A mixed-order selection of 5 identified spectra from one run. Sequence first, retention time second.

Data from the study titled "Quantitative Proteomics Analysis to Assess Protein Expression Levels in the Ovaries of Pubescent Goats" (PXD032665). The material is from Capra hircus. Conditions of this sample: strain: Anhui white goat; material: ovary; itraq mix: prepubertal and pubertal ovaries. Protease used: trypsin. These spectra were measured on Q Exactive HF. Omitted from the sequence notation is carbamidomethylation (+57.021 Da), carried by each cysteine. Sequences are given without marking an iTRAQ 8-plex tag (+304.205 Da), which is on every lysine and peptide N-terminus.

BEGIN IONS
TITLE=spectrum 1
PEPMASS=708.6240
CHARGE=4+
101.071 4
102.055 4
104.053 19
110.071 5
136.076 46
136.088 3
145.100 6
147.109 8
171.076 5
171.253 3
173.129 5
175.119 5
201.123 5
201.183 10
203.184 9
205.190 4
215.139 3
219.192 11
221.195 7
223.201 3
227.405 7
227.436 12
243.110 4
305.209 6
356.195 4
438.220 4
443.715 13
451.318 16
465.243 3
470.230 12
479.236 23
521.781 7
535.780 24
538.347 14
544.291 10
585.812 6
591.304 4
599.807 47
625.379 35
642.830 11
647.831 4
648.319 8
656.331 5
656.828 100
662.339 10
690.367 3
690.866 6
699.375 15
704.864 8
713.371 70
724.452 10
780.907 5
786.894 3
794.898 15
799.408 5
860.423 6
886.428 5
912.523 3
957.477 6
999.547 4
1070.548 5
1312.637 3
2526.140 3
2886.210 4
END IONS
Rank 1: NQDHSALQNLYMLSSTVSSK - 99%
Explained peaks:
656.828  b9++
713.371  b10++
599.807  b8++
136.076  Imm-Y
625.379  y3
535.780  b7++
479.236  b6++
104.053  Imm-M
451.318  y1
794.898  b11++
538.347  y2
443.715  b5++
470.230  b6-H2O++
662.339  b3
724.452  y4
648.319  b9-NH3++
704.864  b10-NH3++
305.209  cleaved tag
860.423  b12++
957.477  b6
886.428  b5
799.408  b4
201.123  int LS
1070.548  b7
173.129  int LS-CO
110.071  Imm-H
647.831  b9-H2O++
591.304  b8-NH3++
999.547  y7
101.071  Imm-Q
1312.637  b9
912.523  y6
Retention time: 49.1 min

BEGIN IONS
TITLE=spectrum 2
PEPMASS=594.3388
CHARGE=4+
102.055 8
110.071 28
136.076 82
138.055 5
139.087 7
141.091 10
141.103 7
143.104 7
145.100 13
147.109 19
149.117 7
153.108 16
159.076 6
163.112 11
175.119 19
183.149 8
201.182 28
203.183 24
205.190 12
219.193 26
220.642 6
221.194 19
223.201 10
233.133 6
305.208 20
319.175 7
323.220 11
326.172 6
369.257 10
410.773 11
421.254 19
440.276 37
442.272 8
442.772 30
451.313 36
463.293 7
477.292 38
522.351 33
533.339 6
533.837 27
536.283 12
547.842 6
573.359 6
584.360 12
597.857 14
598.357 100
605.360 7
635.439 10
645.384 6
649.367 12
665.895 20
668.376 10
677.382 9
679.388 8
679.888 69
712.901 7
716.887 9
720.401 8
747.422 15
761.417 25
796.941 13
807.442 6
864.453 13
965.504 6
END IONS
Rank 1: KSEIEYYAM[+15.9949]LAK - 99%
Explained peaks:
598.357  b5++
136.076  Imm-Y
679.888  b6++
477.292  b3++
451.313  y1
522.351  y2
533.837  b4++
761.417  b7++
305.208  cleaved tag
796.941  b8++
369.257  b1++
635.439  y3
102.055  Imm-E
Retention time: 45.4 min

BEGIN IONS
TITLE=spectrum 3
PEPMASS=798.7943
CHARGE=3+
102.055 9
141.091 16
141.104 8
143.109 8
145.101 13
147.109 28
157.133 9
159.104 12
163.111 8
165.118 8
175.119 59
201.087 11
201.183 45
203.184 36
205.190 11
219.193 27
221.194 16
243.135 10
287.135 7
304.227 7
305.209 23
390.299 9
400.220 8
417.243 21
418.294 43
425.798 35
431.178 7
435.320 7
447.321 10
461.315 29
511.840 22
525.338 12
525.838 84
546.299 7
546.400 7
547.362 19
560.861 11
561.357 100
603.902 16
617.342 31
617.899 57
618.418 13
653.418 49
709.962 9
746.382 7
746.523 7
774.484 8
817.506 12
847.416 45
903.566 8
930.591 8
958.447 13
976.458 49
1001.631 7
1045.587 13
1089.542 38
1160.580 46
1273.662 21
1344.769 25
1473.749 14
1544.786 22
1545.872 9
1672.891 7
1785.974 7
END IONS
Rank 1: LKAEALAIETEAELER - 99%
Explained peaks:
561.357  b5++
525.838  b4++
175.119  y1
617.899  b6++
976.458  y8
653.418  b7++
1160.580  y10
847.416  y7
418.294  b1
1089.542  y9
425.798  b2++
461.315  b3++
1544.786  y14
417.243  y3
1273.662  y11
1473.749  y13
958.447  y8-H2O
201.087  int AE
243.135  int IE
102.055  Imm-E
390.299  a1
709.962  b8++
774.484  b9++
400.220  y3-NH3
546.299  y4
287.135  y2-NH3
746.382  y6
431.178  int ETEA
Retention time: 52.0 min

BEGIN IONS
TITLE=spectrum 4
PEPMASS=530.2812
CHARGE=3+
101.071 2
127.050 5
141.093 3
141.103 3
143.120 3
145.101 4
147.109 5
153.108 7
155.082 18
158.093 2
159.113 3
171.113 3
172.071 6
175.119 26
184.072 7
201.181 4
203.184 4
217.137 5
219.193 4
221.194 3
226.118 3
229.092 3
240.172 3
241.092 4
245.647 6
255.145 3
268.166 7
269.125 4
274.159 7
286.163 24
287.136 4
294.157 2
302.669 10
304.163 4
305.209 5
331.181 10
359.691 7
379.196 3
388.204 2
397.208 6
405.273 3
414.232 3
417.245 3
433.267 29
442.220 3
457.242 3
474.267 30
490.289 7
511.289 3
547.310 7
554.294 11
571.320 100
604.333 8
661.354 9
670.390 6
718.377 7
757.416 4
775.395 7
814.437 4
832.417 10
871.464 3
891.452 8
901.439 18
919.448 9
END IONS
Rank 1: QGGGGGGGSVPGIER - 99%
Explained peaks:
571.320  y5
474.267  y4
433.267  b1
175.119  y1
286.163  y5++
901.439  b9-H2O
155.082  int PG
554.294  y5-NH3
832.417  b8
919.448  b9
661.354  b5
891.452  a9
604.333  b4
268.166  int PGI
547.310  b3
718.377  b6
490.289  b2
775.395  b7
397.208  int PGIE
172.071  int GGG
670.390  y6
305.209  cleaved tag
304.163  y2
287.136  y2-NH3
814.437  y8
757.416  y7
405.273  a1
871.464  y9
417.245  y3
457.242  y4-NH3
171.113  int GI
229.092  int GGGG
158.093  y1-NH3
101.071  Imm-Q
Retention time: 26.2 min

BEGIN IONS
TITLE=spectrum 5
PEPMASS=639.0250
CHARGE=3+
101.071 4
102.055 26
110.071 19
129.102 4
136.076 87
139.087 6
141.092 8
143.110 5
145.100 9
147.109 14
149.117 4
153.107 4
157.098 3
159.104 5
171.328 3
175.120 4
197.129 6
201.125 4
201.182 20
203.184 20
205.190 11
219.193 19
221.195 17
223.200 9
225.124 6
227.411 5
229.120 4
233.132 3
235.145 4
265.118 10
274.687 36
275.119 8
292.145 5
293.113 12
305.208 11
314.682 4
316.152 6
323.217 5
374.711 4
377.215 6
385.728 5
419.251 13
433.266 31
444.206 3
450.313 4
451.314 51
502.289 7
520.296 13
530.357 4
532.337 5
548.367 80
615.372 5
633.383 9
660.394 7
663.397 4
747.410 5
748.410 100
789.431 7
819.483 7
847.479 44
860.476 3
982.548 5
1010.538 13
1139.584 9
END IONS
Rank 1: QSLDVYELDPK - 99%
Explained peaks:
748.410  b4
136.076  Imm-Y
548.367  y2
451.314  y1
847.479  b5
274.687  y2++
433.266  b1
102.055  Imm-E
520.296  b2
1010.538  b6
293.113  int YE
305.208  cleaved tag
265.118  int YE-CO
633.383  b3
1139.584  b7
819.483  a5
502.289  b2-H2O
615.372  b3-H2O
982.548  a6
663.397  y3
101.071  Imm-Q
530.357  y2-H2O
Retention time: 42.7 min